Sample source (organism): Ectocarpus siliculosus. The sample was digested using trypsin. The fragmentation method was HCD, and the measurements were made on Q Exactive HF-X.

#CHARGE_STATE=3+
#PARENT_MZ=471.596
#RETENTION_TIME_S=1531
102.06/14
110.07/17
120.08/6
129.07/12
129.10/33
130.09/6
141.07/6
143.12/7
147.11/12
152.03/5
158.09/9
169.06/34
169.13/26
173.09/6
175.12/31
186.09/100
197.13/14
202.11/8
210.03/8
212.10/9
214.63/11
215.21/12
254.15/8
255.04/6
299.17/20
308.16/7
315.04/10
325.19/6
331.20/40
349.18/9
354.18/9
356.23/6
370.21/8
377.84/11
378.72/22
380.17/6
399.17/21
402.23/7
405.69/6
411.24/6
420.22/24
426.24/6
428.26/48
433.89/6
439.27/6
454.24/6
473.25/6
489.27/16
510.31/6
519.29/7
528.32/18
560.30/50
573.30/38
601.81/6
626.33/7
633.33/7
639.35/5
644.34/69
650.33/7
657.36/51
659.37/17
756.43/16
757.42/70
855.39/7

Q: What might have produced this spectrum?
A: KGVATAEPVASAPSK
Estimated probability: 0.99

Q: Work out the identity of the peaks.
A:
  102.06 immonium E
  129.10 y1-H2O
  130.09 y1-NH3
  147.11 y1
  331.20 y3
  356.23 b4
  370.21 y8-NH3++
  378.72 y8++
  402.23 y4
  426.24 internal-PVASA
  439.27 b5-H2O
  489.27 y5
  510.31 b6-H2O
  528.32 b6
  560.30 y6
  639.35 b7-H2O
  657.36 b7
  659.37 y7
  756.43 y8

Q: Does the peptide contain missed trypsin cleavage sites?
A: The chain stayed uncut after K1, which makes 1.

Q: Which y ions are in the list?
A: y1, y3, y4, y5, y6, y7 and y8.

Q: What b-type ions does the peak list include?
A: b4, b6 and b7.

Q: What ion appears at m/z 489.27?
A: m/z 489.27 is y5: the last 5 residues (SAPSK), charge 1+.